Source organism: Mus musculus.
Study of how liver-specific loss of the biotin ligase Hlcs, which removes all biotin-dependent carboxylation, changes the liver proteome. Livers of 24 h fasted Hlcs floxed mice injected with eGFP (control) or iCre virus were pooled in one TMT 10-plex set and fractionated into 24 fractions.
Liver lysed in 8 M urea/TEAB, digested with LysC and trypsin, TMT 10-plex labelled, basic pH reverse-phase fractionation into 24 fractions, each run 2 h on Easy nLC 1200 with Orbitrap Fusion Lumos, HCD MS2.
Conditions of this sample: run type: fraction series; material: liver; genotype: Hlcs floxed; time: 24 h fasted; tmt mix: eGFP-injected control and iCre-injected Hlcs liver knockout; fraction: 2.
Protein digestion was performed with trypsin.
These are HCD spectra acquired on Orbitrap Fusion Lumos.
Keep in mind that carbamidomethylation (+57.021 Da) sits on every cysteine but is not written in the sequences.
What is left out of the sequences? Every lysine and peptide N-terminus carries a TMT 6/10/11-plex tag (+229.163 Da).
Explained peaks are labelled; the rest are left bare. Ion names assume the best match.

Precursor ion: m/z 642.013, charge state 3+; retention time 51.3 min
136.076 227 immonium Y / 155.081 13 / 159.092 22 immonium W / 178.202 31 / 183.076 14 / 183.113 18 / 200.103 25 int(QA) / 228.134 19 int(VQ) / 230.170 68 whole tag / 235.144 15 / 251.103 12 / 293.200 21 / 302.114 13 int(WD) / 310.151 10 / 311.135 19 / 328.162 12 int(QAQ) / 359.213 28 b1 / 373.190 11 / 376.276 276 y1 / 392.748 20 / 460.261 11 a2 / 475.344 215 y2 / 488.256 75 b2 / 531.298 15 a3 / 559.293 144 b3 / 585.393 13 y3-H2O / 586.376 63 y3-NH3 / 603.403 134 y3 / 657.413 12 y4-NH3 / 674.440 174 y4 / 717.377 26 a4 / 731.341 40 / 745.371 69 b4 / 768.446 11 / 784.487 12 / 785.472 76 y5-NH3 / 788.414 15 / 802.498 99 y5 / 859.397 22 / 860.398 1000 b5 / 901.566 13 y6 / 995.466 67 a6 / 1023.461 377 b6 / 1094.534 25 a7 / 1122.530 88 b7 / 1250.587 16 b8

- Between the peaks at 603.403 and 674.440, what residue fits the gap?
  The residue mass of alanine (A) is 71.037, which matches the gap of 71.037.

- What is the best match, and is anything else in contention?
  EEAWDYVQAQVK
Estimated confidence: 0.99
Runners-up: nothing close

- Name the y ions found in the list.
  y1, y2, y3, y4, y5 and y6.